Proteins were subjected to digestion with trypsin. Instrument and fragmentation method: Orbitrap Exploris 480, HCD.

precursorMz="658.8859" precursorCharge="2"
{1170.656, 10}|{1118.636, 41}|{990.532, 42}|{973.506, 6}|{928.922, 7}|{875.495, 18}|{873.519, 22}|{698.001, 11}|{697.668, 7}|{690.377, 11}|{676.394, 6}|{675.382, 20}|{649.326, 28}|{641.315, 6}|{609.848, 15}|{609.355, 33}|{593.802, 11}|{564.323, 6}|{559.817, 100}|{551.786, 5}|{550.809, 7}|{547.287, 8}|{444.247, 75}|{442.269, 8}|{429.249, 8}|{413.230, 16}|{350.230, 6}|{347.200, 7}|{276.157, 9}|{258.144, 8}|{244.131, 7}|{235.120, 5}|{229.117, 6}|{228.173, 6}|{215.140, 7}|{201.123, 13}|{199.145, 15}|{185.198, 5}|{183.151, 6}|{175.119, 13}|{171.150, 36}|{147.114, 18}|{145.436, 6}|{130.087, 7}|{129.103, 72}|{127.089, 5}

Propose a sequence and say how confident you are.
VVKDGKFVPAEK [0.99]

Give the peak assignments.
559.817 → y10++
444.247 → y4
129.103 → y1-H2O
990.532 → y9
1118.636 → y10
171.150 → a2
609.355 → y11++
873.519 → b8
147.114 → y1
875.495 → y8
199.145 → b2
1170.656 → b11
276.157 → y2
442.269 → b4
429.249 → y8-H2O++
258.144 → y2-H2O
550.809 → y10-H2O++
244.131 → KD internal
130.087 → y1-NH3
228.173 → VK internal
973.506 → y9-NH3

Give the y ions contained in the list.
y1, y2, y4, y8, y9, y10 and y11.

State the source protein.
Branched chain amino acid ABC transporter substrate-binding protein (C3Y92_10800, A0A4P6HKD2, Solidesulfovibrio carbinolicus), residues 374 to 385.

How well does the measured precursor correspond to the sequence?
We calculate m/z 658.8823, so the error is +5.5 ppm.